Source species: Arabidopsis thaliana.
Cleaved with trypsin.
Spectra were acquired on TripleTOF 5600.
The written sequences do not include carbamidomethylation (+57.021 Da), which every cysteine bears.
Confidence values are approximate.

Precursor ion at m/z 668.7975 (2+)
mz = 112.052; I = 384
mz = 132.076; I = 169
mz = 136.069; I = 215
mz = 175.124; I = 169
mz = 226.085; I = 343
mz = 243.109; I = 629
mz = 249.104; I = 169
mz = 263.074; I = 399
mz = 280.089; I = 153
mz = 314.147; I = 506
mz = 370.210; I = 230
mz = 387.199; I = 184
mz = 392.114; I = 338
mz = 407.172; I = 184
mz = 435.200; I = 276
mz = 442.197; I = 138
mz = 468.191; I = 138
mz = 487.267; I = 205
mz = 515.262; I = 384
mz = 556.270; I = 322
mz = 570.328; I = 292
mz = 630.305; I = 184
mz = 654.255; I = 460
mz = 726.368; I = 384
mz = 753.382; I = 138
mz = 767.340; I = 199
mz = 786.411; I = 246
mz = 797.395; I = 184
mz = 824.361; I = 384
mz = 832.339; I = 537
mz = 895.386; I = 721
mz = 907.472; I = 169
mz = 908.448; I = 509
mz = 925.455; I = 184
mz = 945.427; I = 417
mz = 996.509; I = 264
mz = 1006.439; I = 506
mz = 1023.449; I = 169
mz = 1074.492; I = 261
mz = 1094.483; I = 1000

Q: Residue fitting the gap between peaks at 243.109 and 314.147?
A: Difference 71.038, in line with alanine (A) (residue mass 71.037).

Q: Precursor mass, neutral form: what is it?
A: Mass (neutral) 1335.580 Da, computed as (m/z − 1.00728) × 2.

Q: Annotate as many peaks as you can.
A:
- 1094.483: y11
- 895.386: y9
- 243.109: b2
- 314.147: b3
- 1006.439: y10-17
- 654.255: y6
- 726.368: y8-98
- 824.361: y8
- 226.085: b2-17
- 556.270: y6-98
- 996.509: y11-98
- 370.210: y4-98
- 767.340: y7
- 925.455: y10-98
- 1023.449: y10
- 442.197: b4
- 468.191: y4

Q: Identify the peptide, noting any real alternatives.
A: NQAQAGLGEGS(ph)PK
Assignment confidence: firm, 98%

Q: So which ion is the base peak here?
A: At m/z 1094.483 the ion is y11, which denotes the last 11 residues (AQAGLGEGSPK), charge 1+.

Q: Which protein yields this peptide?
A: Serine/threonine-protein kinase PRP4 homolog (C24_LOCUS13896, A0A5S9XH86), residues 545 to 557; it is shared, with other genes numbering 4.